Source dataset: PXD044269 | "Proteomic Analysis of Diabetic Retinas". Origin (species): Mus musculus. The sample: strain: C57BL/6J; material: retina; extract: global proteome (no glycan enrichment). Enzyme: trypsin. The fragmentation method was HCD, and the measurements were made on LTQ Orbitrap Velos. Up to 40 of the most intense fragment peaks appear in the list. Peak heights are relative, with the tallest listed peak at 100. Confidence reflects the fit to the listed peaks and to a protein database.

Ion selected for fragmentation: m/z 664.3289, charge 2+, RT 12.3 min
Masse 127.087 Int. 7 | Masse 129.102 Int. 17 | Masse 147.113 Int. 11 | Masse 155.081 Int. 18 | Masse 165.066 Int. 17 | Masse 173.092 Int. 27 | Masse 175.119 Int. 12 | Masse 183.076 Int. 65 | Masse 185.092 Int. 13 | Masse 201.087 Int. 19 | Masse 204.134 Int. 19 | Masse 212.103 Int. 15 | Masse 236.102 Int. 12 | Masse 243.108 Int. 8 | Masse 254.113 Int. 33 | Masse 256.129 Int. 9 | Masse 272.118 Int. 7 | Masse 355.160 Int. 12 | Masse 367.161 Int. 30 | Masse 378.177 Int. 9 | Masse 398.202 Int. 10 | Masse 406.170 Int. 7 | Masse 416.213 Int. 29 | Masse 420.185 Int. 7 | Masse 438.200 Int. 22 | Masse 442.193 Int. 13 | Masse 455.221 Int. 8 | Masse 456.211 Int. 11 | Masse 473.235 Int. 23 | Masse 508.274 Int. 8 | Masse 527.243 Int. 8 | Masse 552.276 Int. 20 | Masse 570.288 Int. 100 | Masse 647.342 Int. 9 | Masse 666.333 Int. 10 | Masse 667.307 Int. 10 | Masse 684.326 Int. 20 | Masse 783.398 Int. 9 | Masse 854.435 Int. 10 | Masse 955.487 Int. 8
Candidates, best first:
* (+42.01)-ASATTAVNPGPDGK (90%)
Error: +1.3 ppm
Cleavages seen: 10 of 13
Observed mass: 1326.643 Da
Fragment annotation: 127.087 internal-PG-CO; 129.102 y1-H2O; 147.113 y1; 155.081 internal-PG; 173.092 a2; 183.076 b2-H2O; 201.087 b2; 204.134 y2; 212.103 internal-NP; 254.113 b3-H2O; 355.160 b4-H2O; 367.161 internal-PGPD; 398.202 y4-H2O; 416.213 y4; 455.221 y5-H2O; 456.211 b5-H2O; 473.235 y5; 527.243 b6-H2O; 552.276 y6-H2O; 570.288 y6; 667.307 y7-NH3; 684.326 y7; 783.398 y8; 854.435 y9; 955.487 y10